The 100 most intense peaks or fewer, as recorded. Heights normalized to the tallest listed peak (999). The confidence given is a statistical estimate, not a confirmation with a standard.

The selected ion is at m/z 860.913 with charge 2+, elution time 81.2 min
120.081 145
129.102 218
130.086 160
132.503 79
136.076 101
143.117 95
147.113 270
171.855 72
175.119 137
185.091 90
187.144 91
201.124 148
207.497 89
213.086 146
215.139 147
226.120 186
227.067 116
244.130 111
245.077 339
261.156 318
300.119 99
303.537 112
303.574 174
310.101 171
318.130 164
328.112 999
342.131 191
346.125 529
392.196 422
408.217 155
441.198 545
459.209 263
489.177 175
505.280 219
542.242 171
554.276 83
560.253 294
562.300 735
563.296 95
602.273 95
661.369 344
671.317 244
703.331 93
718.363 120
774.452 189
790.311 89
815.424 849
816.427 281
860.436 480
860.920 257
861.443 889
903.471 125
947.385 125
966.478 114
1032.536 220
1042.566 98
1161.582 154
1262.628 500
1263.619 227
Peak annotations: 147.113: y1 +K | 261.156: y2 +N | 392.196: y3 +M | 505.280: y4 +L | 562.300: y5 +G | 661.369: y6 +V | 774.452: y7 +L | 1032.536: y9 +EE | 1161.582: y10 +E | 1262.628: y11 +T | 245.077: b2 +(fo)-SE | 346.125: b3 +T | 459.209: b4 +I | 560.253: b5 +T | 947.385: b8 +EEE | 129.102: y1-18 | 130.086: y1-17 | 244.130: y2-17 | 227.067: b2-18 | 328.112: b3-18 | 441.198: b4-18 | 542.242: b5-18 | 318.130: a3 | 860.920: prec^2 | 187.144: int. TI-28 | 215.139: int. TI
Best hit: (fo)-SETITEEELVGLMNK
How sure: highly likely
Other candidates: n/a
Mods: formylation on the N-terminus
Formula: C72H121N17O29S
Theoretical neutral mass: 1719.8237 Da
Backbone bonds with an ion: 12 of 14
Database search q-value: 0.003
Precursor neutral mass: 1719.811 Da
Residues the ladder does not order: S1-E2

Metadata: organism=Bos taurus. Sample details: strain: German Holstein; material: kidney cortex and medulla; medium: total mixed ration, 15% crude protein. Proteins were digested with trypsin. Spectrometer: Q Exactive HF.